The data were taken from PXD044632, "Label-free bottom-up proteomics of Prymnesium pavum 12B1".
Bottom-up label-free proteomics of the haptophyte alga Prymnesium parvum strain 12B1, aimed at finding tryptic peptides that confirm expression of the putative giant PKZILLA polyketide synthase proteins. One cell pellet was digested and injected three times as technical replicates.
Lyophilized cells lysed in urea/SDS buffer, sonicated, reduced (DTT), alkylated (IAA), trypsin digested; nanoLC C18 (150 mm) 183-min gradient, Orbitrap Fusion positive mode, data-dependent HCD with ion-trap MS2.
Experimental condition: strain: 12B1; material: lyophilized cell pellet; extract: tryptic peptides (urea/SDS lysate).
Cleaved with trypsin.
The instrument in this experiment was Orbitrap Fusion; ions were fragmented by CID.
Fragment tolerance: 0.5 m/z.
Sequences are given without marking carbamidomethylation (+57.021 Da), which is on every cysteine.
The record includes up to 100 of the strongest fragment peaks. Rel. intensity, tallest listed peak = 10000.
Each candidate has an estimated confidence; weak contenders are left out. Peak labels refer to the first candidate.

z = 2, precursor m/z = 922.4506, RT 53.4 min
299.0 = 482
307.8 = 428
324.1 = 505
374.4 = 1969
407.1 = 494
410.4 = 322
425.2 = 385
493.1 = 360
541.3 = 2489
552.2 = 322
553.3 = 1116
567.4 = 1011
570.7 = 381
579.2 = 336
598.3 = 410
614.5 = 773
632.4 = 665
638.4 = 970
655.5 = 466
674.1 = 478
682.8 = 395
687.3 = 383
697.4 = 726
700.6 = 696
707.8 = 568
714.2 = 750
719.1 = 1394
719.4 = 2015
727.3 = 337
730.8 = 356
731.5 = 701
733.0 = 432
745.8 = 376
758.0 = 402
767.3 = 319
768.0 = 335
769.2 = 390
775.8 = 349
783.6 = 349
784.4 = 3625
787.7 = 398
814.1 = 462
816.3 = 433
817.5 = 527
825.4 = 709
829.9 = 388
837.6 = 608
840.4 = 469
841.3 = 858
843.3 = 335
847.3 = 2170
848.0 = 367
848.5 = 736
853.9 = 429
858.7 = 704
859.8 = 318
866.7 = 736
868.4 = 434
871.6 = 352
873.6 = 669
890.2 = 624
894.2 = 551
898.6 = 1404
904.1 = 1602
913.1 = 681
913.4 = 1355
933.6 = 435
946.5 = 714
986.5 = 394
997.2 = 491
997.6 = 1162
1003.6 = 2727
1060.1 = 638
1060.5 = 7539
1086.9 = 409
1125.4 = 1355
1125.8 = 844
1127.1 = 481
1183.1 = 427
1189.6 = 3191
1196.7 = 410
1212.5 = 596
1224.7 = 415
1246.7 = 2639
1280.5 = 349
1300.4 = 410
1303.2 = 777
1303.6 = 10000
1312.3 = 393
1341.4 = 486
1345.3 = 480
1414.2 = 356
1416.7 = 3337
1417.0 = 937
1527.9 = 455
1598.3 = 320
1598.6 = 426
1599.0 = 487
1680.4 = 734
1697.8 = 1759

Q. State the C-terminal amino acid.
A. Lysine, symbol K.

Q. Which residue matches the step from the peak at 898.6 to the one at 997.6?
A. The gap equals 99.0 and corresponds to valine (V), which has a residue mass of 99.1.

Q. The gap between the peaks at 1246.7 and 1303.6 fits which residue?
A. A residue mass of 57.0, that of glycine (G), matches the observed gap of 56.9.

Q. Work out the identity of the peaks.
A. {"y4": 374.4, "y6": 632.4, "y7": 719.4, "y8": 847.3, "y9": 946.5, "y10": 1003.6, "y11": 1060.5, "y12": 1189.6, "y13": 1246.7, "y14": 1303.6, "y15": 1416.7, "b5": 541.3, "b6": 598.3, "b7": 655.5, "b8": 784.4, "b9": 841.3, "b10": 898.6, "b11": 997.6, "b12": 1125.4, "b13": 1212.5, "b18": 1697.8, "y10-NH3": 986.5, "b7-NH3": 638.4, "b8-NH3": 767.3, "prec-H2O^2": 913.4}

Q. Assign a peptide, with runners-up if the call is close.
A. VAQELGGEGGVQSEEGAVK (confident)

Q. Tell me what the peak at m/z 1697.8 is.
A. Ion: b18. m/z: 1697.8. Corresponds to the first 18 residues (VAQELGGEGGVQSEEGAV), charge 1+.

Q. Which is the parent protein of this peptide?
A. arginine--tRNA ligase (AB1Y20_010205, A0AB34K6G7), residues 540 to 558.